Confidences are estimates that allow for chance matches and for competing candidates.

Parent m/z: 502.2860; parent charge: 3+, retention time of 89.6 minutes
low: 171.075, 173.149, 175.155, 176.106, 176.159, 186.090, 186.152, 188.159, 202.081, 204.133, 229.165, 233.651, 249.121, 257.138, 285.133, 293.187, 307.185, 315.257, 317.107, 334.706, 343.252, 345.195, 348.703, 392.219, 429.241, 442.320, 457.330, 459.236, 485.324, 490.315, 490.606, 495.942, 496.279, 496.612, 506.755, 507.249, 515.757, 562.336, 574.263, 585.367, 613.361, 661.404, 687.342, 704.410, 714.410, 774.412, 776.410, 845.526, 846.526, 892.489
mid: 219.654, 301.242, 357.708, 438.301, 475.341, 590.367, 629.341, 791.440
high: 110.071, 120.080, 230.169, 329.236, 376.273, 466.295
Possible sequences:
  (+229.16)-VHFTSNDVK(+229.16) (0.99)
PTMs: a TMT 6/10/11-plex tag on the N-terminus and a TMT 6/10/11-plex tag on K9
Monoisotopic mass: 1503.8451 Da
Matched intensity: 81%
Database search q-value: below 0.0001
Precursor neutral mass: 1503.836 Da
Matched peaks:
110.071,imm(H)
120.080,imm(F)
202.081,int. SN
230.169,intact tag
233.651,b(2)++
249.121,int. FT
257.138,int. HF-CO
285.133,int. HF
301.242,a(1)
307.185,b(3)++
317.107,int. SND
329.236,b(1)
348.703,b(4)-H2O++
357.708,b(4)++
376.273,y(1)
392.219,b(5)-H2O++
438.301,a(2)
457.330,y(2)-H2O
466.295,b(2)
475.341,y(2)
496.279,parent-H2O+++
496.612,parent-NH3+++
506.755,b(7)-H2O++
507.249,b(7)-NH3++
515.757,b(7)++
585.367,a(3)
590.367,y(3)
613.361,b(3)
704.410,y(4)
714.410,b(4)
774.412,y(5)-NH3
791.440,y(5)
892.489,y(6)

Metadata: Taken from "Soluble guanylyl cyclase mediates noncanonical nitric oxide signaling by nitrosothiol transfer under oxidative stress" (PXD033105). The study's record names Mus musculus and Rattus norvegicus. The peptides come from proteins digested with trypsin. Instrument | Q Exactive HF.